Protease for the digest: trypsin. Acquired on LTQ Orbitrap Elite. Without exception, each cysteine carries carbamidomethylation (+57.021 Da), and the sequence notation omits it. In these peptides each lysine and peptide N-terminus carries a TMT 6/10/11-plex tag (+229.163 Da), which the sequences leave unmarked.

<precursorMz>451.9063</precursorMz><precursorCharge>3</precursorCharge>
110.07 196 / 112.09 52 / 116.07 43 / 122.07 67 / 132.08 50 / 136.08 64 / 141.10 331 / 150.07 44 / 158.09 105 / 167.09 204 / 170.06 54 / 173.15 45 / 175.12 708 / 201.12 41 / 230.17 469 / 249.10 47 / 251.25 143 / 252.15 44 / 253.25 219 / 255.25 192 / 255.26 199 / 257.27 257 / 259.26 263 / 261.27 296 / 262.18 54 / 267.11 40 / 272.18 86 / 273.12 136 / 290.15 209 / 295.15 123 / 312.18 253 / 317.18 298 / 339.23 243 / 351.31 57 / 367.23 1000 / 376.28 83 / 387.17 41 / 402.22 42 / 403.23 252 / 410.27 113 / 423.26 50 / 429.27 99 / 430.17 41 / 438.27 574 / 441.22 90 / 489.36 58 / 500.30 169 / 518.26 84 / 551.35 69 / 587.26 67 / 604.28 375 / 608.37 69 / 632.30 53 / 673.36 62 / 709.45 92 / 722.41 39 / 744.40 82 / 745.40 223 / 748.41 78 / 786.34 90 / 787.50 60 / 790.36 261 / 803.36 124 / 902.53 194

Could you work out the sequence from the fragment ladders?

The uncharged mass of the precursor at m/z 451.9063 (3+) is 1352.697 Da.

y ladder, read from the C-terminal end, beginning with water plus a proton (19.018):
y1 175.12: +156.10 = R
y2 290.15: +115.03 = D
y3 403.23: +113.08 = L/I
y4 518.26: +115.03 = D
y5 632.30: +114.04 = N
y7 803.36: +171.06 = tentatively G + N, order unknown
Step from the last y ion to MH+: 550.34 = a stretch that the mass alone does not identify

The b ladder begins at 1.007 (a proton) and is read from the N-terminus:
b1 367.23: +366.22 = H with the terminal +229.16
b2 438.27: +71.04 = A
b3 551.35: +113.08 = L/I
b4 608.37: +57.02 = G
b5 722.41: +114.04 = N

The matched sequence, HALGNNDIDR, has a theoretical mass of 1352.700 Da. The mass differences alone cannot distinguish L from I.

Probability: 99%
Ions assigned:
| m/z | ion |
|---|---|
| 110.07 | imm H |
| 112.09 | imm R-NH3 |
| 158.09 | y1-NH3 |
| 175.12 | y1 |
| 230.17 | tag ion |
| 273.12 | y2-NH3 |
| 290.15 | y2 |
| 339.23 | a1 |
| 367.23 | b1 |
| 403.23 | y3 |
| 410.27 | a2 |
| 438.27 | b2 |
| 518.26 | y4 |
| 551.35 | b3 |
| 608.37 | b4 |
| 632.30 | y5 |
| 722.41 | b5 |
| 786.34 | y7-NH3 |
| 803.36 | y7 |